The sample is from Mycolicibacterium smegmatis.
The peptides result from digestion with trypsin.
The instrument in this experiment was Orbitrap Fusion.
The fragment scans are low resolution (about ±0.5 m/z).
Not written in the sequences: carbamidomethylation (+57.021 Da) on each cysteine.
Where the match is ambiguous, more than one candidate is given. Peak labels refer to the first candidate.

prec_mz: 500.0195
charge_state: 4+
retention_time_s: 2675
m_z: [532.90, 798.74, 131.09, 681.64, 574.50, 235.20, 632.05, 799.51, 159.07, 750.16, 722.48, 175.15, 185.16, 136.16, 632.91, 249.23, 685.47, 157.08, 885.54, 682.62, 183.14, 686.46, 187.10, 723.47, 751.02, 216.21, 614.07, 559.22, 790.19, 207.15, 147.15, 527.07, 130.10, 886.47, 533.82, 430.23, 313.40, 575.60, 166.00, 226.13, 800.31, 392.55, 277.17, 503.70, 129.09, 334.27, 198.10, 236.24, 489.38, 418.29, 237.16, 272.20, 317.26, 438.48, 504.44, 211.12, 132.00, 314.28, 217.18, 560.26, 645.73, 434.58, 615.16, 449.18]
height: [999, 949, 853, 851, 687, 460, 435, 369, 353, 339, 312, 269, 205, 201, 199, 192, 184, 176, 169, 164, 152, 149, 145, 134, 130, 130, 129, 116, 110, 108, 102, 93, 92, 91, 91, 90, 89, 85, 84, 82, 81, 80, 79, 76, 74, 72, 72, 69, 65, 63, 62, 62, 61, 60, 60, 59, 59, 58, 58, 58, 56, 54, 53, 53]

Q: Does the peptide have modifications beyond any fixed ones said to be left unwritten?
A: None.

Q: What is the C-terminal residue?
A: Arginine (R)

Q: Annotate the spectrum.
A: a2 = 131.09; imm(Y) = 136.16; y1-18 = 157.08; b2 = 159.07; y1 = 175.15; b3-18 = 198.10; b3 = 216.21; y8^2 = 489.38; y14^3 = 532.90; y10^2 = 574.50; y11^2 = 632.05; y12^2 = 681.64; y13^2 = 750.16; y14^2 = 798.74

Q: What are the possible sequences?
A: SAGSVPHVDGLTRPTYALR
Match probability: 99%

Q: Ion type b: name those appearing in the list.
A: b2 and b3.

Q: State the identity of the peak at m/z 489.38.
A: The identity of the m/z 489.38 peak is y8^2: the last 8 residues (TRPTYALR), charge 2+.

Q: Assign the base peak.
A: Peak m/z 532.90 -> y14^3: the last 14 residues (PHVDGLTRPTYALR), charge 3+.